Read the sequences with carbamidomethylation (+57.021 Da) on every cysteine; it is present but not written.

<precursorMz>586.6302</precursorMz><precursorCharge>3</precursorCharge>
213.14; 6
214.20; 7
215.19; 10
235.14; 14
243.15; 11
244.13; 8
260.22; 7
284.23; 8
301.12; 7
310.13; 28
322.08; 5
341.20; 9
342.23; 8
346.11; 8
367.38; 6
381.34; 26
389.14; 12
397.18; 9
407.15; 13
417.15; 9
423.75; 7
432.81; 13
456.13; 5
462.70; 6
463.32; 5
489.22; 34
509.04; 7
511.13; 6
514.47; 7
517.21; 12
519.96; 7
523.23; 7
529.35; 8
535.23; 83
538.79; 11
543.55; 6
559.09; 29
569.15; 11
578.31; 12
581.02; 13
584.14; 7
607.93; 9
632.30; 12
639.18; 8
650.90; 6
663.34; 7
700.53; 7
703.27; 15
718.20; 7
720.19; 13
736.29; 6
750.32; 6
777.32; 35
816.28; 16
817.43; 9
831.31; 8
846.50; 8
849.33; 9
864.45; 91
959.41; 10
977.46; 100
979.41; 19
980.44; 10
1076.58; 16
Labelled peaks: 260.22 [b2] | 341.20 [b3-H2O] | 346.11 [y3] | 417.15 [y4] | 462.70 [b8-H2O(2+)] | 517.21 [a5] | 559.09 [y10(2+)] | 632.30 [y6] | 650.90 [y12(2+)] | 700.53 [y13(2+)] | 703.27 [y7] | 816.28 [y8] | 817.43 [y8 M+1] | 979.41 [y9] | 980.44 [y9 M+1]
Top hit: QMVVSPHYLASQAGNR (99%)
PTMs: none
Chemical formula: C75H120N24O23S
Precursor error: +0.5 ppm
Explained intensity: 19%
Backbone bonds with an ion: 10 of 15
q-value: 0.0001
From protein: Glutathione hydrolase-like YwrD proenzyme (ywrD, O05218)
Protein's organism: Bacillus subtilis
Observed mass: 1756.869 Da

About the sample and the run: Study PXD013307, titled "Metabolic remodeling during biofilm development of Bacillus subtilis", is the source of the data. The analysed material came from Bacillus subtilis subsp. subtilis NCIB 3610 = ATCC 6051 = DSM 10. Sample conditions: strain: NCIB 3610; material: pellicle biofilm cells; time: 32 h. The protein sample was treated with trypsin for digestion. Fragmentation method: HCD. Expect fragment mass errors of up to 0.5 m/z.